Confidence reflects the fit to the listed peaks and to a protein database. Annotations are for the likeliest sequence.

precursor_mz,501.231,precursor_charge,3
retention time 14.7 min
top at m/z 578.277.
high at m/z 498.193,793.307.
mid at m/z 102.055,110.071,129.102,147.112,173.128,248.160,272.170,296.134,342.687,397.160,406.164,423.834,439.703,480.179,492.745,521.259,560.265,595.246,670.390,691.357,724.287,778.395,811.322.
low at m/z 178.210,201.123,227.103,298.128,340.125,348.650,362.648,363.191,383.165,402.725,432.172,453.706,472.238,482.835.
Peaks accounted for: 147.112 is y1 +K, 248.160 is y2 +T, 363.191 is y3 +D, 521.259 is y5 +GT, 578.277 is y6 +G, 691.357 is y7 +L, 778.395 is y8 +S, 560.265 is y11^2+ +DPE, 296.134 is b3 +SAH, 383.165 is b4 +S, 498.193 is b5 +D, 595.246 is b6 +P, 298.128 is b6^2+, 724.287 is b7 +E, 362.648 is b7^2+, 811.322 is b8 +S, 406.164 is b8^2+, 129.102 is y1-H2O, 480.179 is b5-H2O, 793.307 is b8-H2O, 397.160 is b8-H2O^2+, 453.706 is b9-H2O^2+, 173.128 is internal SL-CO, 201.123 is internal SL, 227.103 is internal PE, 340.125 is internal HSD, 102.055 is imm(E), 110.071 is imm(H)
Best match: SAHSDPESLGGTDTK (prob. 99%)
Molecular formula: C60H96N18O27 | Matched intensity: 85% | Bond coverage: 11 of 14 | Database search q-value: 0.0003 | Neutral mass: 1500.671 Da | Cleavage: one end was not made by the enzyme | Order taken from the database: S1-H3, G11-T12

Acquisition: Sample details: run type: standard; material: synthetic tryptic peptide pool. Acquired on Orbitrap Fusion ETD with HCD. These are synthetic peptides, not a digest.